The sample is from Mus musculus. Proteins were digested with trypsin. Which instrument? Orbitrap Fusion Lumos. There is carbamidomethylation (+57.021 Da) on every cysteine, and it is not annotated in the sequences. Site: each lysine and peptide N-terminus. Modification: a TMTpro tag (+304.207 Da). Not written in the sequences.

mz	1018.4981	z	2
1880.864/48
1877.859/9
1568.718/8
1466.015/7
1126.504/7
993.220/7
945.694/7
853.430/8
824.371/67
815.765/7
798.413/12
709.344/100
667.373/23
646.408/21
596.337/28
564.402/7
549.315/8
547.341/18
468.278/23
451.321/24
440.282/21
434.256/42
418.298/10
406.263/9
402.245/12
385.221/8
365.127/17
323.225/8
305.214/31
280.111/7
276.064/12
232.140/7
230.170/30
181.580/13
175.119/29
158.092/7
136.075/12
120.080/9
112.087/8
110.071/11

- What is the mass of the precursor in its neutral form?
  2034.982 Da, from (m/z − 1.00728) × 2.

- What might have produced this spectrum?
  YQAMLSVDDCFGLGR, 0.99

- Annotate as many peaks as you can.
  - y6, 709.344
- y7, 824.371
- tag ion, 305.214
- y1, 175.119
- b2, 596.337
- b3, 667.373
- b1, 468.278
- a1, 440.282
- int(CFG), 365.127
- b4, 798.413
- Y immonium, 136.075
- int(DC), 276.064
- y4, 402.245
- F immonium, 120.080
- y5, 549.315
- y14, 1568.718
- y4-NH3, 385.221
- R-NH3 immonium, 112.087
- y2, 232.140
- y1-NH3, 158.092

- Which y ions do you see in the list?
  y1, y2, y4, y5, y6, y7 and y14.